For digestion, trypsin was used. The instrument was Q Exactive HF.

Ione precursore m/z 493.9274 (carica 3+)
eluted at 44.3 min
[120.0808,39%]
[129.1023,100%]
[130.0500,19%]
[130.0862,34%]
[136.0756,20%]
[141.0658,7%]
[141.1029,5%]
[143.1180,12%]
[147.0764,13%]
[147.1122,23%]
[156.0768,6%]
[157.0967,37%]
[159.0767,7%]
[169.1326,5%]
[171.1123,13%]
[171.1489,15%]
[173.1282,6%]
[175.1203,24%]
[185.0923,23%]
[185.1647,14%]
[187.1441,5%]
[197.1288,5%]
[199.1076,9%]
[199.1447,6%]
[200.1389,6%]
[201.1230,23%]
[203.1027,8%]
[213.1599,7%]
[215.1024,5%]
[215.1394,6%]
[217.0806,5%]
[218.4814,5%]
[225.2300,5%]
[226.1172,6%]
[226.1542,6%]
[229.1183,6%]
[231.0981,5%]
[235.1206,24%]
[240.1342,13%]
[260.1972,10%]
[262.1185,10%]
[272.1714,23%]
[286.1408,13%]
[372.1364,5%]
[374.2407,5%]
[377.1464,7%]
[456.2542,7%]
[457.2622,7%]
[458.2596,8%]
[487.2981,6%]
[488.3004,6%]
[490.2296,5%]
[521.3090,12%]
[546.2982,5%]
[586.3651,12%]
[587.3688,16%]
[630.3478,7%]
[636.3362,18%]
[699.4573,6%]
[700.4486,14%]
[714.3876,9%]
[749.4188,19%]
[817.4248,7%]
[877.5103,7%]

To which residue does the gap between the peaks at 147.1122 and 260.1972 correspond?
The gap equals 113.0850 and corresponds to leucine or isoleucine (L/I), which has a residue mass of 113.0841.

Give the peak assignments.
147.1122 -> y1, 260.1972 -> y2, 374.2407 -> y3, 521.3090 -> y4, 636.3362 -> y5, 749.4188 -> y6, 877.5103 -> y7, 185.0923 -> b2, 286.1408 -> b3, 129.1023 -> y1-H2O, 130.0862 -> y1-NH3, 157.0967 -> a2, 377.1464 -> internal DFN, 458.2596 -> internal SEKL, 490.2296 -> internal LDFN, 120.0808 -> imm F

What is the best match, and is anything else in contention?
SPTTSEKLDFNIK (confident)